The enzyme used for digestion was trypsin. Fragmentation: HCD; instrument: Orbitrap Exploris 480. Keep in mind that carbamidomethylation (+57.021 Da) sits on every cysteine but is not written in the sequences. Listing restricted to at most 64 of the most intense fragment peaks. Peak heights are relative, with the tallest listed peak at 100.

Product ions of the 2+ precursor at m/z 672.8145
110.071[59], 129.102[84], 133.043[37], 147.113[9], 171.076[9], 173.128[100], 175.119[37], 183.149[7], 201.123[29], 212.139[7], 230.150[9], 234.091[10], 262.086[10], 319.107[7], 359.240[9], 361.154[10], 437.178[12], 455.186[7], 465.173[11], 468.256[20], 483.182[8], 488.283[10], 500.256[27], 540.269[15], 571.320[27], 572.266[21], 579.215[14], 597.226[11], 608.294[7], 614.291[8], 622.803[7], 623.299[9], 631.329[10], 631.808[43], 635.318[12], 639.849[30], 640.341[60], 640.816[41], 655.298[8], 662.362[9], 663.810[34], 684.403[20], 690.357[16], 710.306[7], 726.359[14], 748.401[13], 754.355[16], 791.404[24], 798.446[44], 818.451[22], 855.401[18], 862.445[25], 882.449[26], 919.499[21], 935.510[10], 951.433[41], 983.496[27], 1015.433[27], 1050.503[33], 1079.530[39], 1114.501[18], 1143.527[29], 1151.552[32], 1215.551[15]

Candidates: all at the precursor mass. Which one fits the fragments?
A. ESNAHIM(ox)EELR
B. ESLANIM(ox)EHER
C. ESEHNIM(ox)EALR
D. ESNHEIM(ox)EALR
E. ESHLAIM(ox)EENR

Best fit: C
Matched ions (b and y): 2 for A, 2 for B, 11 for C, 8 for D and 2 for E.

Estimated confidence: 0.99
Fragment matches: 110.071 (H immonium), 175.119 (y(1)), 359.240 (y(3)), 455.186 (a(4)), 465.173 (b(4)-H2O), 468.256 (y(8)-CH4SO++), 483.182 (b(4)), 488.283 (y(4)), 500.256 (y(8)++), 571.320 (y(5)-CH4SO), 579.215 (b(5)-H2O), 597.226 (b(5)), 608.294 (y(10)++), 635.318 (y(5)), 640.816 (precursor-CH4SO++), 663.810 (precursor-H2O++), 684.403 (y(6)-CH4SO), 710.306 (b(6)), 748.401 (y(6)), 798.446 (y(7)-CH4SO), 862.445 (y(7)), 935.510 (y(8)-CH4SO)